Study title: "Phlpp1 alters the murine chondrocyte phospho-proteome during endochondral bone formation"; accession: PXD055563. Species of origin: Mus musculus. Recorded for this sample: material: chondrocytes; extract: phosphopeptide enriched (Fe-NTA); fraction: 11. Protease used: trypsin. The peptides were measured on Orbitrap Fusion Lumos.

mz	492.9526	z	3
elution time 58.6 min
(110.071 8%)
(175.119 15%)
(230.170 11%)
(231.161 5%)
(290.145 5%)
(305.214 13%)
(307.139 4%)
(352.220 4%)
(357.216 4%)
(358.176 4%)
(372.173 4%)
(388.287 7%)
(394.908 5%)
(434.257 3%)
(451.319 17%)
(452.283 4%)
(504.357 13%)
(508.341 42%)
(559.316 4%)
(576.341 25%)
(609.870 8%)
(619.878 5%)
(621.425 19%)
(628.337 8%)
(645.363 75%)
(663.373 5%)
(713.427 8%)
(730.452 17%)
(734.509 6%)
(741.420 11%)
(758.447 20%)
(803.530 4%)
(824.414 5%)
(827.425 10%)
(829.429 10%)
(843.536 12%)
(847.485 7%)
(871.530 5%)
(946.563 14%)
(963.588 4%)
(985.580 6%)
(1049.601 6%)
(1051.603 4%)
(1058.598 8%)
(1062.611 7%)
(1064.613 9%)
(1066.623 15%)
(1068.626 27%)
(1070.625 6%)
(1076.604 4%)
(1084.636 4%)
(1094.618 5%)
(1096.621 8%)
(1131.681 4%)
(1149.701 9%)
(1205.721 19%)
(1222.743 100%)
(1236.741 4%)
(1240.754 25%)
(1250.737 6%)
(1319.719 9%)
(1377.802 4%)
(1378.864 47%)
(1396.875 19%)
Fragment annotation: b1(2+) = 231.161; tag ion = 305.214; b3(2+) = 372.173; y1 = 451.319; y2 = 508.341; b2-NH3 = 559.316; b2 = 576.341; y3 = 621.425; b3-H3PO4 = 645.363; y4 = 734.509; b4-H3PO4 = 758.447; y5-H3PO4 = 803.530; b5-H3PO4 = 871.530
Suggested sequence: (tmtpro)-RDS(ph)IIGK(tmtpro) (0.99)
Mods: a TMTpro tag on the N-terminus, phosphorylation on S3 and a TMTpro tag on K7 | Calculated monoisotopic mass: 1475.8358 Da | Error: +0.1 ppm | Intensity explained: 30% | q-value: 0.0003 | Protein: Ras GTPase-activating protein 3 (Rasa3, Q60790) | Residues: 88-94 | Protein's organism: Mus musculus